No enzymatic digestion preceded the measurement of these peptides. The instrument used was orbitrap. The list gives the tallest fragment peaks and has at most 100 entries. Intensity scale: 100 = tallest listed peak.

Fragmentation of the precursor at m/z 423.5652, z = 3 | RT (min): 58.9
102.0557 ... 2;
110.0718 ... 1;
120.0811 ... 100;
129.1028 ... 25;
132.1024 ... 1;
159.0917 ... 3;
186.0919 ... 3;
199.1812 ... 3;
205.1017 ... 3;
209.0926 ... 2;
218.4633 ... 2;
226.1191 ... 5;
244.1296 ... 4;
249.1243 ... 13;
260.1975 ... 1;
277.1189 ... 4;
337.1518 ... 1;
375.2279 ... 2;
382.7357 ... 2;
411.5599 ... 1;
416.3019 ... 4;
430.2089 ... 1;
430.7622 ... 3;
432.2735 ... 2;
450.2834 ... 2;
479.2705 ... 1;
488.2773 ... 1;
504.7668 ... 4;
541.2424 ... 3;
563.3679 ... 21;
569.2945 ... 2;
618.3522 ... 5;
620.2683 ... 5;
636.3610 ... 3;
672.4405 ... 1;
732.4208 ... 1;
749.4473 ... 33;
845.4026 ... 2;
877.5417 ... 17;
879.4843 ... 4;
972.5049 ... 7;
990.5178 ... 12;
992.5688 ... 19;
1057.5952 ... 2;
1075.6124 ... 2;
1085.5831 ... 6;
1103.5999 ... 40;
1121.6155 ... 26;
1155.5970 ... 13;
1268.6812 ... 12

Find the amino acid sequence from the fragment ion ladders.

Precursor: m/z 423.5652; charge: 3+; neutral mass: 1267.674 Da.

Here is the y series, read from the C-terminus and starting from water plus a proton (19.018):
y1 132.1024: +113.0846 = L/I
y2 260.1975: +128.0951 = K
y3 416.3019: +156.1044 = R
y4 563.3679: +147.0660 = F
y5 749.4473: +186.0794 = W
y6 877.5417: +128.0944 = K
y7 992.5688: +115.0271 = D
y8 1121.6155: +129.0467 = E
Going from the last y ion to the whole peptide (MH+): 147.07 = F

The peptide matched here is FEDKWFRKI; its mass is calculated as 1267.671 Da. Caveat: nothing in these steps tells L from I.

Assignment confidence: firm, 99%
Assignments:
  102.0557 imm E
  120.0811 imm F
  132.1024 y1
  159.0917 imm W
  244.1296 internal-DK
  249.1243 a2
  260.1975 y2
  277.1189 b2
  375.2279 y5²⁺
  416.3019 y3
  430.2089 internal-DKW
  430.7622 y6-NH3²⁺
  432.2735 internal-FRK
  488.2773 y7-NH3²⁺
  563.3679 y4
  569.2945 b8²⁺
  618.3522 internal-KWFR
  732.4208 y5-NH3
  749.4473 y5
  877.5417 y6
  992.5688 y7
  1103.5999 y8-H2O
  1121.6155 y8
  1268.6812 precursor